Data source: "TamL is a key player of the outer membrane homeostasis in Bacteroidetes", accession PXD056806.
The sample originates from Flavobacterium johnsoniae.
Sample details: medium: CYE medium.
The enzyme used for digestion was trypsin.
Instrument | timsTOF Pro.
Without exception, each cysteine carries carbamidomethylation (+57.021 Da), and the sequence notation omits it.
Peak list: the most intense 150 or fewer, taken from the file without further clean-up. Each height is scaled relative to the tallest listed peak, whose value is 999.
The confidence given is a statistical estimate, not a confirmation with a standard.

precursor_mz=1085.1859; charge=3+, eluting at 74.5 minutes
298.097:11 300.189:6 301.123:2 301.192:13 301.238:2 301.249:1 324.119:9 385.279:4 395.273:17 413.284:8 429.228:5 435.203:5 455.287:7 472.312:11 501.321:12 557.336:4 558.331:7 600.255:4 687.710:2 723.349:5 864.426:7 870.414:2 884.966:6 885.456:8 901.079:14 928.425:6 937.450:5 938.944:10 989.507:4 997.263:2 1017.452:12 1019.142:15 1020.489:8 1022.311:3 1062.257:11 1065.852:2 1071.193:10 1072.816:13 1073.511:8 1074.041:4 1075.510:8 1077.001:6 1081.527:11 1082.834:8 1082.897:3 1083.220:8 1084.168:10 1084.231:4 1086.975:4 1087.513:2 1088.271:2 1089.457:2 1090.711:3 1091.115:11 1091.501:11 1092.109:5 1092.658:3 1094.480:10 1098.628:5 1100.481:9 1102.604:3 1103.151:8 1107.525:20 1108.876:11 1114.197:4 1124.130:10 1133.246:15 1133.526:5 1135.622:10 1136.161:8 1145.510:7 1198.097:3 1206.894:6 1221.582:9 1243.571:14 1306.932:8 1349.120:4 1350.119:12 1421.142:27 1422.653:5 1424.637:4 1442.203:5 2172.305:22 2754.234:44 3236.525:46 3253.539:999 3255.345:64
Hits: {"VVTLSGPDGYIYDEEGISGEKIDHMLEMR": "60%", "other": "40%"}
Observed mass: 3252.536 Da
Fragment matches: 300.19 [b3]; 395.27 [b4-H2O]; 435.20 [y3]; 557.34 [b6]; 723.35 [y12 2+]; 928.43 [y16-H2O 2+]; 937.45 [y16 2+]; 989.51 [b10]; 1019.14 [y27 3+]; 1349.12 [y23 2+]; 1421.14 [y25 2+]; 2754.23 [y24]; 3253.54 [parent]